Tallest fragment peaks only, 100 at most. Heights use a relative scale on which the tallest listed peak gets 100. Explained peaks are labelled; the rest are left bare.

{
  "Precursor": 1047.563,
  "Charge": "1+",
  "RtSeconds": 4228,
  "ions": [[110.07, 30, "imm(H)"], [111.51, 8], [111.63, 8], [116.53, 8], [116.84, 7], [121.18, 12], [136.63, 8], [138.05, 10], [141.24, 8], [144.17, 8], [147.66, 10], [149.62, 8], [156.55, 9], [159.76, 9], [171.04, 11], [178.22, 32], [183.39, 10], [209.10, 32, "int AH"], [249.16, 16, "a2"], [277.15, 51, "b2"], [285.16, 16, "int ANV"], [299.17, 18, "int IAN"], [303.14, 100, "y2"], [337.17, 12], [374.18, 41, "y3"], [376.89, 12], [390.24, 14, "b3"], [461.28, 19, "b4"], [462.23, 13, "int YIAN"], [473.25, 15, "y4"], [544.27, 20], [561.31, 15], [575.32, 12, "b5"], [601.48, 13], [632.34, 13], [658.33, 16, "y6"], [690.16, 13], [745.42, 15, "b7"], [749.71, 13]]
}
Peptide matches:
* LYIANVAHF	confident
PTMs: none; Molecular formula: C51H74N12O12; Calculated mass: 1046.5549 Da; Matched intensity: 60%; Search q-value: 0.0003; Measured neutral mass: 1046.556 Da

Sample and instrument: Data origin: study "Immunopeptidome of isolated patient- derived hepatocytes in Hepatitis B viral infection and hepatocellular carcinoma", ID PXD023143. The biological source of the sample is Homo sapiens. Sample conditions: extract: HLA-I bound peptides (immunoprecipitation). No digest: the peptides were measured without adding a protease. Fragment spectra were generated by HCD and measured on Orbitrap Fusion Lumos.